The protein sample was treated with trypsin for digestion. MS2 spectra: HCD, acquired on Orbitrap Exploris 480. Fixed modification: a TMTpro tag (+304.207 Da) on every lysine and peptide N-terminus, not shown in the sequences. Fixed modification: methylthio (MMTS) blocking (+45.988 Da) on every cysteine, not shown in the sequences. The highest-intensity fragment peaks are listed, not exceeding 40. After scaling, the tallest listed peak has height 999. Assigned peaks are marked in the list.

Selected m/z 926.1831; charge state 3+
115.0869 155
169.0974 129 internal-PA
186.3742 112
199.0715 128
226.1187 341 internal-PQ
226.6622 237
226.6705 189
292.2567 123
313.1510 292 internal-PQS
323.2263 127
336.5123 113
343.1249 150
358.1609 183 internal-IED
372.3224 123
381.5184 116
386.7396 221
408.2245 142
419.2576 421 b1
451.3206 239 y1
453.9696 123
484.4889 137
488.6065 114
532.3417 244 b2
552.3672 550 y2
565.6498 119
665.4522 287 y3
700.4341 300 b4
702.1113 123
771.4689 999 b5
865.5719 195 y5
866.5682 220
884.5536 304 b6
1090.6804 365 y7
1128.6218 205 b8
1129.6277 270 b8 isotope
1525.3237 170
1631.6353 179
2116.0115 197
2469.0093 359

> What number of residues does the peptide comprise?
Peptide length = 21 residues.

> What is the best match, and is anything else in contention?
NLPAAIEDVSGDTVPQSILTK
Confidence: almost certain, 99%
Close rivals: none in contention

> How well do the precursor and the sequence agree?
Calculation gives m/z 926.1911, hence an error of -8.7 ppm.

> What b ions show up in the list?
b1, b2, b4, b5, b6 and b8.

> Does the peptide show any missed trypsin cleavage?
None present.